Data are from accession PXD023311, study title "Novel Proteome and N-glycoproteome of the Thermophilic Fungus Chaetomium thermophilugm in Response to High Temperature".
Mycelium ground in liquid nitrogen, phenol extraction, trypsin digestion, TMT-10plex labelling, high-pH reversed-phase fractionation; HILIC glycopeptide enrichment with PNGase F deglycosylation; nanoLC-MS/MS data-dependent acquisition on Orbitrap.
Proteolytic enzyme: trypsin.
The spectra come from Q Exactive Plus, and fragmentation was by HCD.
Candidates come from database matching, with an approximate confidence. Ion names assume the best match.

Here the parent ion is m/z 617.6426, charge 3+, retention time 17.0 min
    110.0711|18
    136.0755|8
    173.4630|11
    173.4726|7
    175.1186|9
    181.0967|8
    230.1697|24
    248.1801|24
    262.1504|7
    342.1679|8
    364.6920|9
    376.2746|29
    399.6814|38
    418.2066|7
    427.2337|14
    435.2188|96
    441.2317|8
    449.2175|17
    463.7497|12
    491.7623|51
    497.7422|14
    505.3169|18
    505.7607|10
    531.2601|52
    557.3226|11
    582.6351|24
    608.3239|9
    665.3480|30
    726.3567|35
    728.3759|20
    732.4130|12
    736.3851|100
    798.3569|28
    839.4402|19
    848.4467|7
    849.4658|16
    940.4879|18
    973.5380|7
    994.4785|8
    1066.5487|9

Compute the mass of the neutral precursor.
The calculation (m/z − 1.00728) × 3 returns 1849.906 Da.

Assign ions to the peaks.
y1 175.1186
y5 726.3567
y6 839.4402
y7 940.4879
b4²⁺ 342.1679
b5 798.3569
b5²⁺ 399.6814
y3-NH3 418.2066
b7-H2O 994.4785
b7-H2O²⁺ 497.7422
Imm-H 110.0711
Imm-Y 136.0755
whole tag 230.1697

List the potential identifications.
(tmt)-HSNDDLTIYQPYR - 99%

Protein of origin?
Protein CFT1 (CTHT_0058560, G0SCW0, Chaetomium thermophilum), residues 864 to 876.

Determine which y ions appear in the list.
y1, y5, y6 and y7.